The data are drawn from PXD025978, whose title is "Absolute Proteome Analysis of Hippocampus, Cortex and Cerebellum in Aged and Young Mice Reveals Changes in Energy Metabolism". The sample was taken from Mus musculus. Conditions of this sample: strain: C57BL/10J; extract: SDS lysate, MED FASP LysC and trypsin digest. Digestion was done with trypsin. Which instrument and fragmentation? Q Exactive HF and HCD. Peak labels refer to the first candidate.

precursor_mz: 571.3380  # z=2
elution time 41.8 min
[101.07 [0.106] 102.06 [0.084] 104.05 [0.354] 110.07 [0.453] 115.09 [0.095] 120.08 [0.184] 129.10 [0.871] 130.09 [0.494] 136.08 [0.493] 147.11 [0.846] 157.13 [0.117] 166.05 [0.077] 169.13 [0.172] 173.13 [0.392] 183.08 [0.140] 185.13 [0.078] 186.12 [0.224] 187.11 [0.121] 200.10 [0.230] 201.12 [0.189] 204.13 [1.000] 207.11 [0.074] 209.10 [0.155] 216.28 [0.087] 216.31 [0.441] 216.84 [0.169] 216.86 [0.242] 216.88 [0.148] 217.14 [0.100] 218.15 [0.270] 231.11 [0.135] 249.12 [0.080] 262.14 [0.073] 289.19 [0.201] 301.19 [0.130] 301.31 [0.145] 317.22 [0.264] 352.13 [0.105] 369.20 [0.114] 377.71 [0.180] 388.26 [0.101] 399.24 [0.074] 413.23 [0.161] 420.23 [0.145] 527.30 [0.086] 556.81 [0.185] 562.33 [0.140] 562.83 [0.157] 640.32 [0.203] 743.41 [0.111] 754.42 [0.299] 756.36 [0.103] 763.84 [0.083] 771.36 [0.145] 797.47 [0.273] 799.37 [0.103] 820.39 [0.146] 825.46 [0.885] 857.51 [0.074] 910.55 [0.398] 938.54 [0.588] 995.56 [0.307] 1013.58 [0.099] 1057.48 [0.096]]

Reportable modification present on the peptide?
No reportable modification.

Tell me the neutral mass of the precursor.
Take the m/z, subtract 1.00728, multiply what remains by 2, and you get 1140.661 Da.

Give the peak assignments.
mz,ion
147.11,y1 +K
204.13,y2 +G
317.22,y3 +L
388.26,y4 +A
527.30,b5
754.42,b7 +LN
377.71,b7++
825.46,b8 +A
413.23,b8++
938.54,b9 +L
995.56,b10 +G
129.10,y1-H2O
130.09,y1-NH3
186.12,y2-H2O
187.11,y2-NH3
369.20,b7-NH3++
115.09,a2
797.47,a8
910.55,a9
562.33,p-H2O++
102.06,imm(E)
562.83,p-H2O++ iso1

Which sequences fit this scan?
{"AAREVLNALGK": "99%"}

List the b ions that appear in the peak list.
b5, b7, b8, b9 and b10.

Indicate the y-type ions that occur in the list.
y1, y2, y3 and y4.

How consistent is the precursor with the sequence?
Compared with the calculated m/z (571.3380), the error amounts to -0.1 ppm.